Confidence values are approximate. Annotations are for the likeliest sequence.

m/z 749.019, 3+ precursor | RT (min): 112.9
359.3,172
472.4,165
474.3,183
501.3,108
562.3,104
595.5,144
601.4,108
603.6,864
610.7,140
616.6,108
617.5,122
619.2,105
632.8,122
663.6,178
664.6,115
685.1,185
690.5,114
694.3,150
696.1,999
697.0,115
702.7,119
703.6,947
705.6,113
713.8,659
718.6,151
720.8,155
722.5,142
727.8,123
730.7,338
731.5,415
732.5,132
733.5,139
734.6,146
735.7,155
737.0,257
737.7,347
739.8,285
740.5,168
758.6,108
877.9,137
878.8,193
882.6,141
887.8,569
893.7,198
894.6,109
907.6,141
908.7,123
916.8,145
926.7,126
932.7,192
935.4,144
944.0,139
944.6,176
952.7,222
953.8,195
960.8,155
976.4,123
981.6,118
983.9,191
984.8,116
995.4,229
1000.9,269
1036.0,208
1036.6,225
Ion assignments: 887.8 -> b15++, 1000.9 -> b17++, 995.4 -> b8+, 1036.0 -> b18++, 893.7 -> y7+, 359.3 -> y3+, 472.4 -> y4+, 944.0 -> b16++, 733.5 -> y6+, 894.6 -> y7+ iso1, 601.4 -> y5-H2O+
Proposed peptide: TC[Propionamide]NVDYDIGATQC[Carbamidomethyl]NFILAR
Assignment confidence: very low
Other candidates: none
Precursor neutral mass: 2244.035 Da

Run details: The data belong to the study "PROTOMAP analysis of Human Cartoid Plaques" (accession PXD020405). Sampled organism(s): Homo sapiens. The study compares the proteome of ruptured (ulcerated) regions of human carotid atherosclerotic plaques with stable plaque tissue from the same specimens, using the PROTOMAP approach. Sample conditions: material: carotid atherosclerotic plaque tissue; clinical group: carotid atherosclerosis; method: SDS-PAGE in-gel tryptic digest, label-free LC-MS/MS; fraction: gel band 4. The digestion used trypsin. MS/MS fragmentation: CID. MS2 resolution: low (0.5 m/z tolerance).